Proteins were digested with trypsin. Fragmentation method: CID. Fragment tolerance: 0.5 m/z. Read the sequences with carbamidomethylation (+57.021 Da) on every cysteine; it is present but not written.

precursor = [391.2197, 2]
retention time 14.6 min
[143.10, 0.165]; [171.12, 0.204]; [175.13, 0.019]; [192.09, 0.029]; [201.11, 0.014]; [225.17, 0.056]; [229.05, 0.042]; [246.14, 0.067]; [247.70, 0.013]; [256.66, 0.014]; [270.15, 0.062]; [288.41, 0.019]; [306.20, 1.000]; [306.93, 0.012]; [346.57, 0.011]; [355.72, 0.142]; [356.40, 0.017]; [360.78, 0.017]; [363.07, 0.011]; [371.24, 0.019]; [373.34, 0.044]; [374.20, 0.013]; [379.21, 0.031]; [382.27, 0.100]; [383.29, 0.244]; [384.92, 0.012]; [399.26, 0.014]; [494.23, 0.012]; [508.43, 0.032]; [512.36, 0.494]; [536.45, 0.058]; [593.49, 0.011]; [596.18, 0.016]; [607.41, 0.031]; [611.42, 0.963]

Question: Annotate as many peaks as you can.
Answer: y2+ (246.14); y3+ (383.29); y4+ (512.36); y5+ (611.42); y5++ (306.20); y6++ (355.72); b2+ (171.12); b3+ (270.15); b5+ (536.45); b6+ (607.41); y2-NH3+ (229.05); a2+ (143.10); a5+ (508.43); p-H2O++ (382.27)

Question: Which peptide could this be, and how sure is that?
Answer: AVVEHAR (confident, 99%)

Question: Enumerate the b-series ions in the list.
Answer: b2, b3, b5 and b6.

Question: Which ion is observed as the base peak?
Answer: The ion y5++ gives the peak at m/z 306.20; it corresponds to the last 5 residues (VEHAR), charge 2+.

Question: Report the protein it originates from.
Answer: Acetyltransferase, GNAT family protein (NWMN_2419, A0A0H3KAG0), residues 62 to 68.

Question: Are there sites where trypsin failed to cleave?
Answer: Count: 0.